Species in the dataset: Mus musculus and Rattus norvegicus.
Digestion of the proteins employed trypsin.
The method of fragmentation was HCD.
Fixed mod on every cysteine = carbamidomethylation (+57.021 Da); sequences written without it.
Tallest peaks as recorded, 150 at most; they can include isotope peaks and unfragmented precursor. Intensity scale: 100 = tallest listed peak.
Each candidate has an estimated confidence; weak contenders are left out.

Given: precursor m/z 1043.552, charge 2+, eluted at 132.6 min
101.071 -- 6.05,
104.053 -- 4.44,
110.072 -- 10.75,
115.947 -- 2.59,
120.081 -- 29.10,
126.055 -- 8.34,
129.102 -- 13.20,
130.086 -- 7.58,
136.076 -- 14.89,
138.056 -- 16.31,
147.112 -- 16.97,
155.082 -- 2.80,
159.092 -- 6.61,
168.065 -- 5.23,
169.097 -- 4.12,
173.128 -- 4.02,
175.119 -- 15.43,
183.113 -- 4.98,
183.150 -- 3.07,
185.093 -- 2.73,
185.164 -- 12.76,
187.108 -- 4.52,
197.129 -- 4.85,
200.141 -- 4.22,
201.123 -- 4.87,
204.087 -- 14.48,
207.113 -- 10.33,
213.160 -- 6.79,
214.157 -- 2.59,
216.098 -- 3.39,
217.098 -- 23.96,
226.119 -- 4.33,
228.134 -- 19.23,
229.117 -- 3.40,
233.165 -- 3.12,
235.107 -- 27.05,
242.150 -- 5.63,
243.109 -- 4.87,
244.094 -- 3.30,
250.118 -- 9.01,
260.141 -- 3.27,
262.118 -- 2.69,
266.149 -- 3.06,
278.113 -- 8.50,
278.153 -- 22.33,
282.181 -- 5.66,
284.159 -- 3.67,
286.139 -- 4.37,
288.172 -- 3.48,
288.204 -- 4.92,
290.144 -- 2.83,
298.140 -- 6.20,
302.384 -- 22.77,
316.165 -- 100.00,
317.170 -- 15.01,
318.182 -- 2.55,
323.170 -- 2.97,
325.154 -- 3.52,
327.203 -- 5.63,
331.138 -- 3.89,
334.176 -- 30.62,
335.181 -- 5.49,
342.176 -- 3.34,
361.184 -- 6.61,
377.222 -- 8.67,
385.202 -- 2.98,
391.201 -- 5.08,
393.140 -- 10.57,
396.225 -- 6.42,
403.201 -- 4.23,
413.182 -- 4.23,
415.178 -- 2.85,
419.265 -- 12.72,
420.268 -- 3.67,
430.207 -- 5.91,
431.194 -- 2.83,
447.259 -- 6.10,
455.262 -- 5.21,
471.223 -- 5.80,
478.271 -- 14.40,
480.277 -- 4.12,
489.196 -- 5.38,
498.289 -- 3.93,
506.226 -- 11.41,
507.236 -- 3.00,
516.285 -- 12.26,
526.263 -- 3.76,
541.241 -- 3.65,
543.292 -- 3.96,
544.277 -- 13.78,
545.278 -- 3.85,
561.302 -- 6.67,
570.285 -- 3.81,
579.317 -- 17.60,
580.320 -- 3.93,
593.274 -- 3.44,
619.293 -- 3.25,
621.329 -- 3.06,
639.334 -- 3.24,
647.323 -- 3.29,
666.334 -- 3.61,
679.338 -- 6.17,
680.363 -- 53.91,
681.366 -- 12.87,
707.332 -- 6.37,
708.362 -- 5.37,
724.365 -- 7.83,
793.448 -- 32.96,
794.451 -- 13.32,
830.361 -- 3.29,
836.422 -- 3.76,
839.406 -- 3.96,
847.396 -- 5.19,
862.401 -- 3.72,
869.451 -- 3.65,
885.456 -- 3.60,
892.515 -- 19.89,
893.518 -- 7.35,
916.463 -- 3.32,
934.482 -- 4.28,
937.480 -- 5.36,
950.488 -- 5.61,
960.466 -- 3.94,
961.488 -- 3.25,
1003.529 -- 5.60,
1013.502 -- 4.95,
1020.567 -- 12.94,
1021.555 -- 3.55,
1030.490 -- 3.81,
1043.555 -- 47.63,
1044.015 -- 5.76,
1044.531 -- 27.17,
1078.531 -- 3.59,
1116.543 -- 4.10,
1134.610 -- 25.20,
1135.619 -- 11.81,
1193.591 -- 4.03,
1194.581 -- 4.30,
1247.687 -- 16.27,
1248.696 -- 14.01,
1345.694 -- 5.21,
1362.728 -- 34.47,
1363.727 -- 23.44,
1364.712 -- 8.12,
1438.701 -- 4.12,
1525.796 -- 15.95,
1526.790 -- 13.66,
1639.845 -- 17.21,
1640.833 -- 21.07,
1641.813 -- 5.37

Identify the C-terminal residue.
The residue is lysine (K).

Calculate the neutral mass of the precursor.
It is 2085.089 Da, since (m/z − 1.00728) × 2 gives that value.

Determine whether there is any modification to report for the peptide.
No modifications to list.

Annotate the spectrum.
147.112 -> y1 +K, 278.153 -> y2 +M, 377.222 -> y3 +V, 478.271 -> y4 +T, 579.317 -> y5 +T, 680.363 -> y6 +T, 793.448 -> y7 +I, 892.515 -> y8 +V, 1020.567 -> y9 +Q, 1134.610 -> y10 +N, 1362.728 -> y12 +DL, 1525.796 -> y13 +Y, 1639.845 -> y14 +N, 235.107 -> b2 +FS, 334.176 -> b3 +V, 447.259 -> b4 +I, 561.302 -> b5 +N, 724.365 -> b6 +Y, 1194.581 -> b10, 129.102 -> y1-H2O, 130.086 -> y1-NH3, 260.141 -> y2-H2O, 1345.694 -> y12-NH3, 217.098 -> b2-H2O, 316.165 -> b3-H2O, 543.292 -> b5-H2O, 544.277 -> b5-NH3, 707.332 -> b6-NH3, 207.113 -> a2, 419.265 -> a4, 1043.555 -> p++, 169.097 -> internal-SV-H2O, 173.128 -> internal-TV-CO, 183.113 -> internal-TV-H2O, 185.164 -> internal-VI-CO, 187.108 -> internal-SV, 200.141 -> internal-IN-CO, 201.123 -> internal-TV, 213.160 -> internal-VI, 228.134 -> internal-IN, 229.117 -> internal-DL, 243.109 -> internal-NQ, 250.118 -> internal-NY-CO, 278.113 -> internal-NY, 327.203 -> internal-VIN, 342.176 -> internal-NQV, 391.201 -> internal-INY, 393.140 -> internal-NYD, 455.262 -> internal-LNQV, 471.223 -> internal-DLNQ, 506.226 -> internal-INYD, 101.071 -> Q immonium, 104.053 -> M immonium, 120.081 -> F immonium, 136.076 -> Y immonium, 317.170 -> b3-H2O 13C, 335.181 -> b3 13C, 420.268 -> a4 13C, 507.236 -> internal-INYD 13C, 545.278 -> b5-NH3 13C, 580.320 -> y5 13C, 681.366 -> y6 13C, 794.451 -> y7 13C, 893.518 -> y8 13C, 1021.555 -> y9 13C, 1135.619 -> y10 13C, 1363.727 -> y12 13C, 1364.712 -> y12 13C2, 1526.790 -> y13 13C, 1640.833 -> y14 13C, 1641.813 -> y14 13C2

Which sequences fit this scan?
FSVINYDLNQVITTTVMK 99%

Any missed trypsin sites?
Missed sites: 0.

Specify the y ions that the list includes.
y1, y2, y3, y4, y5, y6, y7, y8, y9, y10, y12, y13 and y14.

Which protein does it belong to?
Teneurin-1 (Tenm1, Q9WTS4, Mus musculus), residues 2086 to 2103; it is shared, with other genes numbering 1.

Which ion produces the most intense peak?
Ion b3-H2O is the peak at m/z 316.165: the first 3 residues (FSV), charge 1+ after loss of water.